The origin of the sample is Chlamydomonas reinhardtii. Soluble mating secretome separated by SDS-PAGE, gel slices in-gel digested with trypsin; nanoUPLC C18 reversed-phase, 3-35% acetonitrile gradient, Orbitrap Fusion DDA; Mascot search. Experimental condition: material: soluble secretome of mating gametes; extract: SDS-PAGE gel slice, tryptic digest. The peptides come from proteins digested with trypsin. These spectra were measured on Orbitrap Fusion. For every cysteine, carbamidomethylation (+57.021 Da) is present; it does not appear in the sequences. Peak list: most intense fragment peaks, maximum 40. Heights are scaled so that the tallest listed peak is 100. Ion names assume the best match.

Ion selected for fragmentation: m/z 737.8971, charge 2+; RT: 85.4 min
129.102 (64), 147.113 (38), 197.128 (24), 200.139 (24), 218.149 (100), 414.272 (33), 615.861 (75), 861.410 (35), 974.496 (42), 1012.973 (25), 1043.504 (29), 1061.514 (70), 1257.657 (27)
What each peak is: 147.113: y1 +K, 218.149: y2 +A, 414.272: y4 +PV, 615.861: y11++, 861.410: b7, 974.496: b8 +I, 1061.514: b9 +S, 1257.657: b11 +PV, 129.102: y1-H2O, 200.139: y2-H2O, 1043.504: b9-H2O, 197.128: internal PV
Assignment: EDVRDVFISPVAK (secure)
Modified residues: none
Theoretical neutral mass: 1473.7827 Da
Precursor error: -2.1 ppm
Backbone bonds with an ion: 6 of 12
Protein: Porphobilinogen deaminase, chloroplastic (CHLRE_16g663900v5, A8JFB1)
Species: Chlamydomonas reinhardtii
Precursor neutral mass: 1473.780 Da
Order not shown by the fragments: E1-D2, V3-F7, P10-V11